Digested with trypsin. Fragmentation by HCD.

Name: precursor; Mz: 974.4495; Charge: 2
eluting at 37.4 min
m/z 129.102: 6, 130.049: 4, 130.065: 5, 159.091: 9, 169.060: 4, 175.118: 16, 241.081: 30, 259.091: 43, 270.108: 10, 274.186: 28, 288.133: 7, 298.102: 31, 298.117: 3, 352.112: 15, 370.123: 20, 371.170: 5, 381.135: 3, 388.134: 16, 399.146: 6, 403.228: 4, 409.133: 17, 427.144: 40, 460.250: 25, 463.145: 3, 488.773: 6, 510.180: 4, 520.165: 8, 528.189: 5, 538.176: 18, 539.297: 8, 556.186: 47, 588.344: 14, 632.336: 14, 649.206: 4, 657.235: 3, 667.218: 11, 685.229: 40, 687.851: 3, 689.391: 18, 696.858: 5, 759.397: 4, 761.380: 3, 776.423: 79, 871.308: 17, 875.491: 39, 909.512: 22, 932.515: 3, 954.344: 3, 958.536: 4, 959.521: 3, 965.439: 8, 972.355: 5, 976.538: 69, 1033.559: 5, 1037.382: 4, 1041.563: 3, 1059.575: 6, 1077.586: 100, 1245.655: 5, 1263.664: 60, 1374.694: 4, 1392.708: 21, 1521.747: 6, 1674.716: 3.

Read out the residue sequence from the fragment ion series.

Precursor m/z 974.4495, charge 2+, neutral mass 1946.884 Da.

From the C-terminus, the y series, with water plus one proton (19.018) as its origin:
y1 175.118: +156.100 = R
y2 274.186: +99.068 = V
y3 403.228: +129.042 = E
y4 460.250: +57.022 = G
y5 588.344: +128.094 = K
y6 689.391: +101.047 = T
y7 776.423: +87.032 = S
y8 875.491: +99.068 = V
y9 976.538: +101.047 = T
y10 1077.586: +101.048 = T
y11 1263.664: +186.078 = W
y12 1392.708: +129.044 = E
y13 1521.747: +129.039 = E
Beyond the last y ion, up to the whole peptide (MH+): 426.14 = a stretch of undetermined residues

From a start of one proton (1.007), the b ions read from the N-terminal end:
b 169.060: +168.053 = a stretch of undetermined residues
b 298.102: +129.042 = E
b 427.144: +129.042 = E
b 556.186: +129.042 = E
b 685.229: +129.043 = E
b 871.308: +186.079 = W
b 972.355: +101.047 = T
b 1674.716: +702.361 = a stretch of undetermined residues
Remaining mass between the last b ion and MH+ - H2O: 255.17 = a gap that fits R + V (order open)

Partial sequence: [gap 168.053]EEEEWTTVSTKGEVR.

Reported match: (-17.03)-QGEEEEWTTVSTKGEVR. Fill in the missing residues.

- (-17.03)-QG: calculated 168.053, observed 168.053
Peptide mass: 1946.886 Da (calculated).

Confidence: 99%
Peaks accounted for:
- imm W, 159.091
- b2, 169.060
- y1, 175.118
- int EE-18, 241.081
- int EE, 259.091
- a3, 270.108
- y2, 274.186
- int WT, 288.133
- b3, 298.102
- int EEE-18, 370.123
- int EEE, 388.134
- a4, 399.146
- y3, 403.228
- b4-18, 409.133
- b4, 427.144
- y4, 460.250
- y9^2+, 488.773
- a5, 528.189
- b5-18, 538.176
- y10^2+, 539.297
- b5, 556.186
- y5, 588.344
- y11^2+, 632.336
- a6, 657.235
- b6-18, 667.218
- b6, 685.229
- y12-18^2+, 687.851
- y6, 689.391
- y12^2+, 696.858
- y7-17, 759.397
- y13^2+, 761.380
- y7, 776.423
- b7, 871.308
- y8, 875.491
- b8-18, 954.344
- y9-18, 958.536
- y9-17, 959.521
- precursor-18^2+, 965.439
- b8, 972.355
- y9, 976.538
- y10-18, 1059.575
- y10, 1077.586
- y11-18, 1245.655
- y11, 1263.664
- y12-18, 1374.694
- y12, 1392.708
- y13, 1521.747
- b15, 1674.716